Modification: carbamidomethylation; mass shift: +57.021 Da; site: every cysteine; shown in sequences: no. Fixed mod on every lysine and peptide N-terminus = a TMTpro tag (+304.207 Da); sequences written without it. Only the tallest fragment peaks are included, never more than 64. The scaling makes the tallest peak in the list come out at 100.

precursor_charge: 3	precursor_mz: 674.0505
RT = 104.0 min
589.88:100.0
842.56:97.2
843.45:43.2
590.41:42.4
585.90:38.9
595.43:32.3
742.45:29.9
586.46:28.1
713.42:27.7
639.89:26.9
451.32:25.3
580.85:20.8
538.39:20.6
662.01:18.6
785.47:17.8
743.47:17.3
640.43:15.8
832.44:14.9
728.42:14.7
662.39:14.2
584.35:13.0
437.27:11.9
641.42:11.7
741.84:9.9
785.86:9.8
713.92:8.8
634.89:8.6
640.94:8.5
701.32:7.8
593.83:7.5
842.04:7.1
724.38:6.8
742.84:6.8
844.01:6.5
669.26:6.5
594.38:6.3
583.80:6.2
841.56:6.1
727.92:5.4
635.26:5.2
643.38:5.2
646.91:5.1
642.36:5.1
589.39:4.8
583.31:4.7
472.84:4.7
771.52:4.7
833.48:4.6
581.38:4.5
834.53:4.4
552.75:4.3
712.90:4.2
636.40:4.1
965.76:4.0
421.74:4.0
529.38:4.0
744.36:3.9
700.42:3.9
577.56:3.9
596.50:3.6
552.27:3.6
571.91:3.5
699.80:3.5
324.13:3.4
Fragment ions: 451.32 (y1 +K), 538.39 (y2 +S), 595.43 (y3 +G), 742.45 (y4 +F), 589.88 (y8++), 712.90 (y10++ +FV), 842.56 (b5), 583.31 (b8++ +PPE), 741.84 (b11++ +LFG), 785.47 (b12++ +S), 580.85 (y8-H2O++), 843.45 (b5 13C)
Possible sequences: {"YGAFVPPELFGSK": 0.99}
Modifications: only the fixed ones; Elemental formula: C85[13C]14H148N16[15N]4O24; Precursor error: -1.5 ppm; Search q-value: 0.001; Observed mass: 2019.130 Da; Stretches of unproven order: Y1-A3, F4-V5, P6-E8

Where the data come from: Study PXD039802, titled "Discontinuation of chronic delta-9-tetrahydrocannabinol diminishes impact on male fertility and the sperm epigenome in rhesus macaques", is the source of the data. Organism of origin: Macaca mulatta. Recorded for this sample: run type: fraction series; material: seminal fluid; mixed conditions: pre-THC, moderate THC, heavy THC and post-discontinuation samples plus pooled reference. Protease: trypsin. The data come from Orbitrap Fusion. Fragment m/z values are accurate only to about 0.5.